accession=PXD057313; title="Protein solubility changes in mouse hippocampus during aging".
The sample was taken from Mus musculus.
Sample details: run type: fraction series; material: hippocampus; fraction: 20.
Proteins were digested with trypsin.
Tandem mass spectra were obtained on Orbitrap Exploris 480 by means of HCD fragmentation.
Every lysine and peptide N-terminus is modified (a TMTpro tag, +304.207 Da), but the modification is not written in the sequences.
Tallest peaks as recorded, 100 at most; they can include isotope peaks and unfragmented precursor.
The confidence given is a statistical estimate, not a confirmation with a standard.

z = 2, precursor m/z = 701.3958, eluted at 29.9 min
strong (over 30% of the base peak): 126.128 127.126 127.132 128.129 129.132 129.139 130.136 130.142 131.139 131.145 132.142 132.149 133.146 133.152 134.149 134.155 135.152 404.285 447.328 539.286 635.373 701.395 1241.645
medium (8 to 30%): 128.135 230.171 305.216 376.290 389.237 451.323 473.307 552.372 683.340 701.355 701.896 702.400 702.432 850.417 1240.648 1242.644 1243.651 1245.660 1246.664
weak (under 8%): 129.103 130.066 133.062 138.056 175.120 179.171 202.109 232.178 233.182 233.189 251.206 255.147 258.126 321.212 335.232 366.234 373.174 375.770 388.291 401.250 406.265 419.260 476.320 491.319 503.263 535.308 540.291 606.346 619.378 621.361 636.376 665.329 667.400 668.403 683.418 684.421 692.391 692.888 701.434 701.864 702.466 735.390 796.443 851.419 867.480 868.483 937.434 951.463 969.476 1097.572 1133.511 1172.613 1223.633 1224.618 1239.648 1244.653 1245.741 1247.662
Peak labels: 126.128: reporter; 127.126: reporter; 127.132: reporter; 128.129: reporter; 128.135: reporter; 129.132: reporter; 129.139: reporter; 130.136: reporter; 130.142: reporter; 131.139: reporter; 131.145: reporter; 132.142: reporter; 132.149: reporter; 133.146: reporter; 133.152: reporter; 134.149: reporter; 134.155: reporter; 135.152: reporter; 305.216: intact tag; 406.265: b_1+; 451.323: y_1+; 535.308: b_2+; 552.372: y_2+; 606.346: b_3+; 667.400: y_3+; 668.403: y_3+ isotope; 692.391: precursor-H2O++; 692.888: precursor-H2O++ isotope; 701.395: precursor++; 701.896: precursor++ isotope; 702.400: precursor++ 2nd isotope; 735.390: b_4+; 796.443: y_4+; 850.417: b_5+; 851.419: b_5+ isotope; 867.480: y_5+; 951.463: b_6+
Possible identities:
1) TEAEDTK, high, 90%
Modified residues: only the fixed ones; Formula: C47[13C]14H102N10[15N]4O22; Error: +9.0 ppm; Cleavages seen: 6 of 6; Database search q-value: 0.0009; Protein match: Neurofilament heavy polypeptide (Nefh, P19246); Protein positions: 990-996; Protein's organism: Mus musculus